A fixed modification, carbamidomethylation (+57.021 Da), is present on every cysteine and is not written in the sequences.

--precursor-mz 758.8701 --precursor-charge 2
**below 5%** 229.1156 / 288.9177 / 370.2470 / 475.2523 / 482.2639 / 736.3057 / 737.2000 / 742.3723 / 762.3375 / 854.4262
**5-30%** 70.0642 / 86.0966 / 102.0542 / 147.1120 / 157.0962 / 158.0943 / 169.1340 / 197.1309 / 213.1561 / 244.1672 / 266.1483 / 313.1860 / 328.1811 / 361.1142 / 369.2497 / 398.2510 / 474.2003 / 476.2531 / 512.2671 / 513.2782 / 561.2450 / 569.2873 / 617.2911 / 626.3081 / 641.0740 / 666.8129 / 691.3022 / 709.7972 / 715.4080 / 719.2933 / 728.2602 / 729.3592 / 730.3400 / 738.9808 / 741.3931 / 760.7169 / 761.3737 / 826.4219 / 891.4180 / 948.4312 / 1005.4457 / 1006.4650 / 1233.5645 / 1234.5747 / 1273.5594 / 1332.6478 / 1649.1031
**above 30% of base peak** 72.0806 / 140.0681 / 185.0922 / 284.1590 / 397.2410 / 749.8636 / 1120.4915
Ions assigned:
y1 147.1120
y2 244.1672
y5 475.2523
y9 891.4180
y10 948.4312
y11 1005.4457
y12 1120.4915
y13 1233.5645
y13 2+ 617.2911
y14 1332.6478
y14 2+ 666.8129
b2 185.0922
b3 284.1590
b4 397.2410
b5 512.2671
b6 569.2873
b7 626.3081
b14 1273.5594
y3-H2O 313.1860
y8-H2O 742.3723
b3-H2O 266.1483
a2 157.0962
a4 369.2497
precursor-H2O 2+ 749.8636
IN[+0.9840] internal 229.1156
N[+0.9840]GGM internal 361.1142
imm(P) 70.0642
imm(V) 72.0806
imm(L/I) 86.0966
y13 isotope 1234.5747
Rank 1: SPVIN[+0.9840]GGMPSTSGSPK (0.99)
Modifications: deamidation on N5 | Molecular formula: C63H105N17O24S | Monoisotopic mass: 1515.7239 Da | Precursor mass error: +1.1 ppm | Matched intensity: 71% | Bond coverage: 9 of 15 | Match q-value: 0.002 | Source protein: Uncharacterized protein (HFX_6074, I3RAE1) | Observed mass: 1515.726 Da | Residues whose order the peaks leave open: S1-P2, M8-T11, S12-S14

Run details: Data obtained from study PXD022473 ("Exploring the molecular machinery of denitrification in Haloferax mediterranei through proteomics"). Sample source (organism): Haloferax mediterranei ATCC 33500. Membrane pellet solubilised with Triton X-100, enriched by DEAE-Sepharose then Q-Sepharose; TCA precipitation, reduction, alkylation, trypsin in-solution digestion, C18 desalting; Agilent 1290 LC with AdvanceBio peptide mapping column, 6550 QTOF, positive ESI, Auto MS/MS top 20. Sample conditions: strain: R-4 (ATCC 33500); material: membrane fraction (detergent micelles); genotype: wild type; treatment: anaerobic with 50 mM nitrate (denitrifying); time: 6 days anaerobic incubation; medium: 20% salt water with 0.5% yeast extract; extract: Triton X-100 solubilised membrane proteins; method: reversed-phase peptide LC, positive ESI QTOF, Auto MS/MS. Digestion enzyme: trypsin. Fragmentation method: CID.